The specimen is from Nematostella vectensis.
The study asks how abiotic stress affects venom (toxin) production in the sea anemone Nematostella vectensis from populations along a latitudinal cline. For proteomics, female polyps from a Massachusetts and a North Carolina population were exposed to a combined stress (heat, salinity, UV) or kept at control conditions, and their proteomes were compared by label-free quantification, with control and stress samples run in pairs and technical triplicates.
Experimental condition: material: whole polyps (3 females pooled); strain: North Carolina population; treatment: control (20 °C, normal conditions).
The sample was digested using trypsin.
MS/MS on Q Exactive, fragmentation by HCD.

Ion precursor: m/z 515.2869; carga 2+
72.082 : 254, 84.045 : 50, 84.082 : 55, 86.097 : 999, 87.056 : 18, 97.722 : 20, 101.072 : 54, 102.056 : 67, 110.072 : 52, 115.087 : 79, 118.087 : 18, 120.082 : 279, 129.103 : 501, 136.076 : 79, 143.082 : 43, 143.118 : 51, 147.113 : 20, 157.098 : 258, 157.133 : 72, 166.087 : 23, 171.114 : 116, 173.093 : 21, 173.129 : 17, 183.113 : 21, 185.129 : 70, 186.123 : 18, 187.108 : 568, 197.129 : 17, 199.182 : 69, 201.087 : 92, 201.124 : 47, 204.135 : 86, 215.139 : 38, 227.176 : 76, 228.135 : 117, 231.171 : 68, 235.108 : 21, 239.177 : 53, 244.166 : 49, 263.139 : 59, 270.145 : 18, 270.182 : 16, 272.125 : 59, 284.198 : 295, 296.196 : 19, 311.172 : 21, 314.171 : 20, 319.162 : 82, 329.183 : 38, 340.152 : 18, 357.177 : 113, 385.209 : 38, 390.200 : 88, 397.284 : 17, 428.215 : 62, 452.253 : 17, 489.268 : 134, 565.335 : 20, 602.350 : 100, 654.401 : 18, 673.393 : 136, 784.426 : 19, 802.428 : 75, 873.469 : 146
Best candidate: (+43.01)-IAEAIVADGK
Estimated confidence: probable, 90%
Other possibilities: nothing close
Monoisotopic mass: 1028.5502 Da
Error: +8.8 ppm
Explained intensity: 78%
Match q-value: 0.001
Protein match: Fructose-bisphosphate aldolase (NEMVEDRAFT_v1g244812, A7SF13)
Protein positions: 16-25
Protein's organism: Nematostella vectensis
Stretches of unproven order: none
Fragment assignments: imm. V = 72.08, imm. E-18 = 84.05, imm. K-17 = 84.08, imm. L/I = 86.10, imm. E = 102.06, a1 = 129.10, int(VA-28) = 143.12, y1 = 147.11, b1 = 157.10, int(AI-28) = 157.13, int(VA) = 171.11, int(AE-28) = 173.09, int(AI) = 185.13, y2-18 = 186.12, y2-17 = 187.11, int(AE) = 201.09, y2 = 204.14, b2 = 228.14, int(AEA) = 272.13, int(AIV) = 284.20, int(EAI) = 314.17, y3 = 319.16, a3 = 329.18, b3 = 357.18, int(AEAI) = 385.21, y4 = 390.20, b4 = 428.22, y5 = 489.27, y6 = 602.35, y7 = 673.39, y8-18 = 784.43, y8 = 802.43, y9 = 873.47